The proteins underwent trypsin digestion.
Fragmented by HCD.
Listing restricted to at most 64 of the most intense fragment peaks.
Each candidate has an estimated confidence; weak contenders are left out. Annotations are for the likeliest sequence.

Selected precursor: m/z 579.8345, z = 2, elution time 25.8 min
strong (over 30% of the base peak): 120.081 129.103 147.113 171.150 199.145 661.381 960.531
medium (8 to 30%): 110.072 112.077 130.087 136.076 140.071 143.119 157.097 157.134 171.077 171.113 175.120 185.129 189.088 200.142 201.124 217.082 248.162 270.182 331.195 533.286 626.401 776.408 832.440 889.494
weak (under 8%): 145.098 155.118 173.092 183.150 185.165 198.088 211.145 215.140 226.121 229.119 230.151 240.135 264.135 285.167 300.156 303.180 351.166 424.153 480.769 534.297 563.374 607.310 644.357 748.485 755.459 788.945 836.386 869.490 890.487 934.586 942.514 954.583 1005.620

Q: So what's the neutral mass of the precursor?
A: 1157.654 Da; that is (m/z − 1.00728) times 2.

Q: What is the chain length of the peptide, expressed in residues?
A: A total of 10 residues.

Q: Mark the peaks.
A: {"Imm-F": 120.08, "y1-H2O": 129.10, "y1-NH3": 130.09, "internal VA-CO": 143.12, "y1": 147.11, "internal AL-CO": 157.13, "internal VA": 171.11, "a2": 171.15, "internal AL": 185.13, "b2": 199.15, "internal LD-CO": 201.12, "internal LD": 229.12, "b3": 270.18, "internal ALD": 300.16, "y5 2+": 331.20, "y8 2+": 480.77, "y5-NH3": 644.36, "y5": 661.38, "y6": 776.41, "y7": 889.49, "y8-H2O": 942.51, "y8": 960.53}

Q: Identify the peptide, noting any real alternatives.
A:
1. VVALDPNFRK	high

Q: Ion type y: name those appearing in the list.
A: y1, y5, y6, y7 and y8.